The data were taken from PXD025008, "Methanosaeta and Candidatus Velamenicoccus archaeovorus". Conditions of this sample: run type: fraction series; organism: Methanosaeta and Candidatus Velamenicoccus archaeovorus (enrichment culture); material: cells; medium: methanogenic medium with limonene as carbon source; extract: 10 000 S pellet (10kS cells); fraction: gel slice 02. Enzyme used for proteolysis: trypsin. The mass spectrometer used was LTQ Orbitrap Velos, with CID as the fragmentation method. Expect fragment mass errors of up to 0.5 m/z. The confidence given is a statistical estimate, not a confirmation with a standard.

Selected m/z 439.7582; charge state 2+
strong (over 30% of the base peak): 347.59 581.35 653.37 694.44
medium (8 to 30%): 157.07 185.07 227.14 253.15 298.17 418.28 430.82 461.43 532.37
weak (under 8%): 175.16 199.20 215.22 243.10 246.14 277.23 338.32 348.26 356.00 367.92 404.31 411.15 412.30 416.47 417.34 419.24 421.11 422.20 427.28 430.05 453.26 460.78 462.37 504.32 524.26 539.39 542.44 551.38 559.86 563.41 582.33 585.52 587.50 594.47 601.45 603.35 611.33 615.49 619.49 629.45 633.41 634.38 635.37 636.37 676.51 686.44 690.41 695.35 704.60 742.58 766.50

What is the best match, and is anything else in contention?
{"ALIYATAR": "high, 99%"}

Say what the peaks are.
y2 (246.14), y4 (418.28), y5 (581.35), y6 (694.44), y6^2 (347.59), y7^2 (404.31), b2 (185.07), b3 (298.17), b4 (461.43), b5 (532.37), b6 (633.41), a5 (504.32), y1-H2O or a2 (157.07), p-H2O^2 (430.82), y4 iso1 (419.24), b4 iso1 (462.37), y5 iso1 (582.33), y6 iso1 (695.35)

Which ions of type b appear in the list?
b2, b3, b4, b5 and b6.

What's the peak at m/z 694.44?
You are looking at y6 at m/z 694.44, which corresponds to the last 6 residues (IYATAR), charge 1+.